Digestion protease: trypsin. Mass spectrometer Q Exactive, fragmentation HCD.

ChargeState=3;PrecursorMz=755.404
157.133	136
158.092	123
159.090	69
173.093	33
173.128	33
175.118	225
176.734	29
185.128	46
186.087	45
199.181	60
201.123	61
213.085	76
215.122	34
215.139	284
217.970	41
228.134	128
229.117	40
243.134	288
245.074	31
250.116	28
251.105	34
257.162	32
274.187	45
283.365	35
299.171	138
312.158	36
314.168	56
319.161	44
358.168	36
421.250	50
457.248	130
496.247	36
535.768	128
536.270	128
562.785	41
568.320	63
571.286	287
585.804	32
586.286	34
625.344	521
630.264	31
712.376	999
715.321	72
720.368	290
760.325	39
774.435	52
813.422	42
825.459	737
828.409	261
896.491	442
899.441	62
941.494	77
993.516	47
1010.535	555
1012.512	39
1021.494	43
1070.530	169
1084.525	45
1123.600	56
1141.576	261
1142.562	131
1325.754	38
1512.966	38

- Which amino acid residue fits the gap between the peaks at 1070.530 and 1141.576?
  The gap amounts to 71.046; the matching residue is alanine (A) at residue mass 71.037.

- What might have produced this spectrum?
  {"LENDKDILEALNALSGFFVR": 0.99}

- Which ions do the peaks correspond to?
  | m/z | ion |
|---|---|
| 175.118 | y1 |
| 274.187 | y2 |
| 421.250 | y3 |
| 568.320 | y4 |
| 625.344 | y5 |
| 712.376 | y6 |
| 825.459 | y7 |
| 896.491 | y8 |
| 1010.535 | y9 |
| 243.134 | b2 |
| 715.321 | b6 |
| 358.168 | b6++ |
| 828.409 | b7 |
| 941.494 | b8 |
| 1070.530 | b9 |
| 535.768 | b9++ |
| 1141.576 | b10 |
| 571.286 | b10++ |
| 720.368 | b13++ |
| 158.092 | y1-NH3 |
| 257.162 | y2-NH3 |
| 993.516 | y9-NH3 |
| 562.785 | b10-NH3++ |
| 215.139 | a2 |
| 157.133 | AL-CO internal |
| 173.128 | LS-CO internal |
| 185.128 | AL internal |
| 186.087 | NA internal |
| 201.123 | LS internal |
| 228.134 | LN internal |
| 229.117 | DI internal |
| 299.171 | ALN internal |
| 314.168 | LEA internal |
| 536.270 | b9++ isotope |

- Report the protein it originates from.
  Conserved oligomeric Golgi complex subunit 6 (TRIADDRAFT_49713, B3RLZ3, Trichoplax adhaerens), residues 34 to 53.

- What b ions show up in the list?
  b2, b6, b7, b8, b9, b10 and b13.